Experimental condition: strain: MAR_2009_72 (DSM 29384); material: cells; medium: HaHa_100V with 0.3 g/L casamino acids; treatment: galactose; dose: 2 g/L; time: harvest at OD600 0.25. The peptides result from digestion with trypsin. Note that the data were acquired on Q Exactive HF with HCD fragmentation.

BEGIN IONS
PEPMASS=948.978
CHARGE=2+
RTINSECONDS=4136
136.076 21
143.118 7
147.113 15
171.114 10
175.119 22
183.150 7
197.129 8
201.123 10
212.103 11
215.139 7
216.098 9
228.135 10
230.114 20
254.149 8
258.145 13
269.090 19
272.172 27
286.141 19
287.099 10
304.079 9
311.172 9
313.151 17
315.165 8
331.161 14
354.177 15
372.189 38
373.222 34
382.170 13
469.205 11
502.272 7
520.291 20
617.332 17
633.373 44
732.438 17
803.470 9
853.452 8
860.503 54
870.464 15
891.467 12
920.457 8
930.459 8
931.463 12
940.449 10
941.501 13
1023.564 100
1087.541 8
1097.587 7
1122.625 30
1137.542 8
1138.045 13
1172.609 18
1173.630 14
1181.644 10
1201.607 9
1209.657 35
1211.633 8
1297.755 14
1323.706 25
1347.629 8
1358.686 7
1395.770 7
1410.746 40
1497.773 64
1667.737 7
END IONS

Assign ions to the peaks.
175.119: y1, 272.172: y2, 373.222: y3, 520.291: y4, 633.373: y5, 732.438: y6, 803.470: y7, 860.503: y8, 1023.564: y9, 1122.625: y10, 1209.657: y11, 1323.706: y12, 1410.746: y13, 1497.773: y14, 920.457: y18++, 287.099: b4, 502.272: y4-H2O, 269.090: b4-H2O, 382.170: b5-H2O, 469.205: b6-H2O, 940.449: prec-NH3++, 143.118: internal GI-CO, 171.114: internal GI, 201.123: internal IS, 228.135: internal GGI, 258.145: internal GIS, 315.165: internal GGIS, 136.076: immonium Y

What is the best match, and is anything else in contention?
GN[Deamidated]GGISSNSVYGAVLFTPR
Reliability: 0.95

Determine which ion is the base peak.
For m/z 1023.564, the assignment is y9: the last 9 residues (YGAVLFTPR), charge 1+.